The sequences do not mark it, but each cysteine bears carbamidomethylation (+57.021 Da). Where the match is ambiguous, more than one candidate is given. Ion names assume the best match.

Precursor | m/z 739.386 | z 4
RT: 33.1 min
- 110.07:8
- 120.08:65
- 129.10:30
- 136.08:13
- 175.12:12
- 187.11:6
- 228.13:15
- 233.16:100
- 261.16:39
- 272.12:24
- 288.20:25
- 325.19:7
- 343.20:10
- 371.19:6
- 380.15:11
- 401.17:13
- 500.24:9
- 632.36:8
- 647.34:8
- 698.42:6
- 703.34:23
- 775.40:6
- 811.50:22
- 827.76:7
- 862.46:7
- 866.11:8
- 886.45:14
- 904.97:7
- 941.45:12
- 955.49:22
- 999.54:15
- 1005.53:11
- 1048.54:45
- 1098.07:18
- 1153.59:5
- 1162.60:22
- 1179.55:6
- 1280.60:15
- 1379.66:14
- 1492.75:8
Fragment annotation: [(175.12, "y1"), (288.20, "y2"), (647.34, "y5"), (862.46, "y7"), (1179.55, "y10"), (1280.60, "y11"), (1379.66, "y12"), (1492.75, "y13"), (904.97, "y16++"), (955.49, "y17++"), (1048.54, "y19++"), (1098.07, "y20++"), (1162.60, "y21++"), (775.40, "y21+++"), (261.16, "b2"), (1153.59, "y21-H2O++"), (233.16, "a2"), (187.11, "int. VS"), (272.12, "int. VDG"), (371.19, "int. VDGV"), (401.17, "int. DGVE"), (120.08, "F immonium")]
Sequence: FIVDGVEVSVTTSKIVTDSDSKTEELR [confident]
Mods: none | Elemental formula: C127H212N32O48 | Matched intensity: 68% | Backbone bonds with an ion: 14 of 26 | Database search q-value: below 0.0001 | Source protein: STE20-like serine/threonine-protein kinase (SLK, Q9H2G2) | Species: Homo sapiens | Neutral mass: 2953.515 Da | Stretches of unproven order: F1-I2, V3-V6, S9-V10, T12-K14, D18-D20, S21-K22, T23-E25

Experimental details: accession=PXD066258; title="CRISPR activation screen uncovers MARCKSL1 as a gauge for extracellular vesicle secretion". This sample is of Homo sapiens origin. Enzyme: trypsin. Precursor fragmentation: HCD.